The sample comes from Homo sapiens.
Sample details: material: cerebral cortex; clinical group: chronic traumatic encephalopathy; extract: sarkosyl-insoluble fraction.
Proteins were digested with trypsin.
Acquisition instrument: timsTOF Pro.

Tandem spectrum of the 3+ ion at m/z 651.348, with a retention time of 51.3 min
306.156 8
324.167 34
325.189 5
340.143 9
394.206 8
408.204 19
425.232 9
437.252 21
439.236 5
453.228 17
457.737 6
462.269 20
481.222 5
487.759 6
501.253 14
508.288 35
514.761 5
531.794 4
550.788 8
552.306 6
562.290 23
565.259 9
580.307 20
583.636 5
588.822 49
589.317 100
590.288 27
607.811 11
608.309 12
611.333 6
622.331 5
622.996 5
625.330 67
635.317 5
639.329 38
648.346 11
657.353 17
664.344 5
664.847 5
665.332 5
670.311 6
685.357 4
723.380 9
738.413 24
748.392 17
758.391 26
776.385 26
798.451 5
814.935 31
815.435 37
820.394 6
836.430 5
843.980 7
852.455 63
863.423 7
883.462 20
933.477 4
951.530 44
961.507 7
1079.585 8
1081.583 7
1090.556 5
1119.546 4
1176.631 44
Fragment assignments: {"306.156": "b3-H2O", "324.167": "b3", "325.189": "internal-PQV", "340.143": "internal-AMH", "437.252": "b4", "453.228": "internal-HIAM", "462.269": "y4", "501.253": "b9^2", "508.288": "b5", "550.788": "b10^2", "580.307": "y10-NH3^2", "588.822": "y10^2", "607.811": "b11^2", "608.309": "y5-NH3", "611.333": "a6", "622.331": "y16^3", "625.330": "y5", "639.329": "b6", "648.346": "y11-H2O^2", "657.353": "y11^2", "664.344": "b12^2", "664.847": "b12^2 isotope", "738.413": "y6", "748.392": "a7", "758.391": "y13^2", "776.385": "b7", "814.935": "y14^2", "815.435": "y14^2 isotope", "852.455": "y7", "883.462": "y15^2", "951.530": "y8", "1079.585": "y9", "1176.631": "y10"}
Interpretation: SVHIAMHPQVNIYSVTR, 99%
Modifications: none | Intensity explained: 70% | Cleavages seen: 13 of 16 | Precursor neutral mass: 1951.022 Da | Termini: one end was not made by the enzyme | Residues the ladder does not order: S14-R17